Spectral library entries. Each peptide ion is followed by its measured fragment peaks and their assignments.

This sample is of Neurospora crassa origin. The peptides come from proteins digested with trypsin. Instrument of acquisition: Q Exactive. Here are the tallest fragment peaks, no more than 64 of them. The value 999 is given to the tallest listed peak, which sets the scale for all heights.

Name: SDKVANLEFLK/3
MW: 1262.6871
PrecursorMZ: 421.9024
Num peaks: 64
102.056 108 imm(E)
110.072 144
115.051 50
120.081 787 imm(F)
129.103 999 y1-H2O
130.066 42
130.087 315 y1-NH3
136.076 55
141.102 96
147.113 453 y1
155.118 46
156.113 50
157.061 88
158.092 66
159.092 64
169.098 70
170.060 41
173.129 82
175.072 56 a2
175.119 383
183.113 72
183.150 77
185.165 51
199.181 49
201.124 69
203.067 59 b2
226.120 55
229.659 41
233.165 103
242.186 52 y2-H2O
243.135 69
249.124 87
254.150 56
260.197 309 y2
270.182 69
271.176 121
276.171 96
277.118 75
284.125 133
285.133 74
288.203 237
294.145 89
313.151 41 b3-H2O
342.191 77
371.244 50
375.225 65
383.155 45
384.198 47
387.272 265
389.255 112 y3-H2O
390.202 46 int(LEF)
405.215 51
407.267 168 y3
412.221 79 b4-H2O
430.230 103 b4
488.318 256
501.267 67 b5
518.299 105 y4-H2O
536.310 125 y4
589.367 110
617.362 47
649.389 41 y5
686.383 43
757.421 49
Conf.: 0.99

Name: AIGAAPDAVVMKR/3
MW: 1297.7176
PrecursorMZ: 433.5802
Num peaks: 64
101.071 136 int(GA-CO)
102.055 31
110.072 97
115.087 30
120.081 155
127.087 37
129.066 357 int(GA)
129.103 301
130.065 29
130.087 92
136.076 566
141.102 80
147.113 107
155.081 160
157.134 999 a2
158.093 34 y1-NH3
159.092 102
175.119 390 y1
185.092 122 int(PD-CO)
185.128 135 b2
187.072 35 int(DA)
199.107 30
200.102 36 int(GAA)
213.087 262 int(PD)
223.107 38
227.103 72
240.135 125 int(AAP)
242.150 84 b3
244.108 37
247.143 43
249.159 36
256.650 30
258.145 96
265.118 47
276.156 43
284.125 273 int(APD)
286.149 108
303.214 39 y2
313.191 26 b4
337.188 28
352.219 26 y6^2+
375.235 36
383.192 97 int(PDAV)
415.209 110
425.216 28
426.200 86
443.220 25
449.253 26 y8-H2O^2+
458.259 294 y8^2+
512.297 85
513.294 29
519.255 137
533.324 376 y4
538.298 36
625.375 30
632.391 239 y5
648.296 94
703.430 386 y6
745.349 76
801.425 36 y7-NH3
818.457 377 y7
915.507 305 y8
916.499 124
986.522 29
Conf.: 0.99

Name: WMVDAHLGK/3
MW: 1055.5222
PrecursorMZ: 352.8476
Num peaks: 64
104.053 221 imm(M)
110.072 355 imm(H)
120.081 501
129.103 854 y1-H2O
130.065 93
130.086 288 y1-NH3
132.081 247
136.075 65
143.118 108
144.081 80
147.113 305 y1
149.071 61
157.134 95
158.100 97
159.092 426 imm(W)
169.134 999
170.060 924
175.119 210
177.102 110
185.165 980
186.124 34 y2-H2O
191.119 91
197.129 159
199.181 135
201.124 34
203.121 243
204.135 163 y2
205.098 65
209.103 89
213.160 177
217.137 64
225.103 55
227.642 60 y4^2+
251.151 77
254.151 82
257.197 85
262.119 200
275.209 194
282.513 103
306.119 61
317.219 143 y3
322.186 30
324.131 301
347.209 147
361.190 37
373.225 35
375.203 85
437.212 67
445.312 139
446.277 33
454.276 35 y4
458.243 56
460.265 97
492.293 38
499.335 161
521.309 64
525.313 60 y5
591.307 69
592.381 35
613.375 70
640.341 137 y6
649.404 438
739.406 37 y7
748.473 172
Conf.: 0.99

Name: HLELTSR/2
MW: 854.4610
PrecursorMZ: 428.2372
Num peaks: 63
101.071 32
102.056 50 imm(E)
110.072 999 imm(H)
112.087 42 imm(R-NH3)
113.071 15
115.087 43
116.071 32
119.049 32
120.081 61
129.066 30
129.103 186
130.087 45
136.076 323
138.067 52
147.077 16
147.113 34
156.114 26
158.093 93 y1-NH3
175.119 300 y1
178.134 78
183.149 12
189.087 35 int(TS)
193.110 49
197.129 14 int(LT-H2O)
206.129 26
215.139 56 int(LT)
217.082 10
223.156 290 a2
233.092 40
240.135 25
243.134 53 int(LE)
244.165 12
245.125 44 y2-NH3
251.102 27
251.150 181 b2
253.166 25
254.148 12
257.161 11
262.151 10 y2
269.106 10
271.176 51
279.099 16
281.196 10
288.203 112
299.207 11
311.171 15
326.172 13
346.172 38 y3-NH3
362.181 42 b3-H2O
363.195 35 y3
385.208 11
459.257 11 y4-NH3
476.284 109 y4
489.747 13
499.338 11
504.275 11
551.406 16
575.315 69
587.327 44
605.325 309 y5
690.340 37
700.394 14 y6-H2O
718.408 296 y6
Conf.: 0.99

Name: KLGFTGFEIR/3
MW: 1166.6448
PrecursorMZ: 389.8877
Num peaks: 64
101.071 26
101.108 18 a1
102.056 31 imm(E)
103.055 39
110.072 109
112.087 18 imm(R-NH3)
115.087 22
116.071 29
120.081 999 imm(F)
129.103 168
130.087 44
136.076 50
141.102 42 b3-H2O^2+
147.113 68
149.024 29
156.113 40
158.093 82 y1-NH3
159.092 48
167.082 18
171.113 17 int(LG)
175.119 297 y1
177.103 121 int(GF-CO)
184.074 37
197.129 38
197.165 26
199.181 39
205.098 57 int(GF)
207.113 26
212.103 28
215.139 52
224.176 37 b2-H2O
231.150 105
233.165 19
242.187 24 b2
249.124 33 int(FT)
265.161 36 b5-H2O^2+
271.177 54 y2-NH3
277.119 28 int(FE)
282.181 23 b3-NH3
288.136 22
288.203 339 y2
294.181 23
299.208 47 b3
345.156 25
354.217 30
355.710 22
361.259 34
368.190 20
371.245 78
381.212 18
382.209 19
387.272 30
399.235 88 y3-H2O
417.246 276 y3
446.276 41 b4
474.285 24
478.268 24
529.317 24 b5-H2O
564.315 95 y4
573.352 68
604.348 33 b6
621.336 127 y5
630.372 45
710.411 28
Conf.: 0.99